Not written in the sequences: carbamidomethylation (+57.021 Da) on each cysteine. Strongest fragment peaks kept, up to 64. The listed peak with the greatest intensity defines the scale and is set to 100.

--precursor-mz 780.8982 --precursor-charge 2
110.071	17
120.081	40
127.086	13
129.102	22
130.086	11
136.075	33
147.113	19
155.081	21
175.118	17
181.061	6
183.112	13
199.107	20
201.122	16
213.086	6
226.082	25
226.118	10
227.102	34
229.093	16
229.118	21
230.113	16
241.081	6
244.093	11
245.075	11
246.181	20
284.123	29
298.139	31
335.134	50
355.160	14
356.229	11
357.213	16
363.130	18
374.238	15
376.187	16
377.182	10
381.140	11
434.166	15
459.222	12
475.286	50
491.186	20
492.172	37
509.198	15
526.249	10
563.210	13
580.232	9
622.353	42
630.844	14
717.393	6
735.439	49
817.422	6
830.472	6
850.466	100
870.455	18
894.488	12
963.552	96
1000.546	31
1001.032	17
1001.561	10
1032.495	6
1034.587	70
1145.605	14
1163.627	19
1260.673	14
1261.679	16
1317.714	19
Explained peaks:
y1+ +K 147.113
y2+ +V 246.181
y3+ +Q 374.238
y4+ +T 475.286
y5+ +F 622.353
y6+ +L 735.439
y7+ +D 850.466
y8+ +L 963.552
y9+ +A 1034.587
y10+ +E 1163.627
y11+ +P 1260.673
y11++ 630.844
y12+ +G 1317.714
b2+ +EN 244.093
y1-H2O+ 129.102
y1-NH3+ 130.086
y3-H2O+ 356.229
y3-NH3+ 357.213
y10-H2O+ 1145.605
b2-H2O+ 226.082
b4-NH3+ 381.140
b5-H2O+ 509.198
b6-H2O+ 580.232
int GP-CO 127.086
int GP 155.081
int PE-CO 199.107
int LD-CO 201.122
int PE 227.102
int LD 229.118
int TQ 230.113
int GPE 284.123
int PEA 298.139
int GPEA 355.160
int DLF 376.187
int FTQ 377.182
int PEALD 526.249
imm F 120.081
y11+ iso1 1261.679
Putative IDs:
1. ENGPEALDLFTQVK: very strong
PTMs: none
Chemical formula: C69H109N17O24
Theoretical neutral mass: 1559.7831 Da
Precursor mass error: -0.8 ppm
Explained intensity: 70%
Cleavages seen: 12 of 13
Precursor neutral mass: 1559.782 Da
Residues whose order the peaks leave open: E1-N2

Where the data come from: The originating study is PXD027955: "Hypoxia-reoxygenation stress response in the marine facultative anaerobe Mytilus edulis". The sample derives from Mytilus edulis. The sample: material: digestive gland mitochondria; extract: phosphoprotein enrichment; treatment: hypoxia-reoxygenation (10 min anoxia, 15 min reoxygenation). Digested with trypsin. Instrument used: Q Exactive.